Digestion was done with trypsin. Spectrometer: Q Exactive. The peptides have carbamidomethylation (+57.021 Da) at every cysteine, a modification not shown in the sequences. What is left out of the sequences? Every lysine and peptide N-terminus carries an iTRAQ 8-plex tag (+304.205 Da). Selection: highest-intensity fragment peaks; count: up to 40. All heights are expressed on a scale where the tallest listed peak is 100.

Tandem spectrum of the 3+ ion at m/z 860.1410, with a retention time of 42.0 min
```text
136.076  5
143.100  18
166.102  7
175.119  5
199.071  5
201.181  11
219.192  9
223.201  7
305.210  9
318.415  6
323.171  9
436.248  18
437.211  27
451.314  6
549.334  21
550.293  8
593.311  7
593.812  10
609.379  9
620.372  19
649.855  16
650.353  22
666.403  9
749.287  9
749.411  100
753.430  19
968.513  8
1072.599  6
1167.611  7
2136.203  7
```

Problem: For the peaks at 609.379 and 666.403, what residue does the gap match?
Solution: The observed gap, 57.024, agrees with the residue mass of glycine (G), 57.021.

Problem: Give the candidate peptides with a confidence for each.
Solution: MLAEPPQNLIAQSQSGTGK
Estimated probability: 0.99
Next best: none close

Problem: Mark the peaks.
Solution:
- tag ion, 305.210
- b1, 436.248
- int(PPQN), 437.211
- y1, 451.314
- b2, 549.334
- int(PPQNL), 550.293
- y3, 609.379
- b3, 620.372
- y4, 666.403
- b4, 749.411
- y5, 753.430
- y7, 968.513
- y9, 1167.611

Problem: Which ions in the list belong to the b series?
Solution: b1, b2, b3 and b4.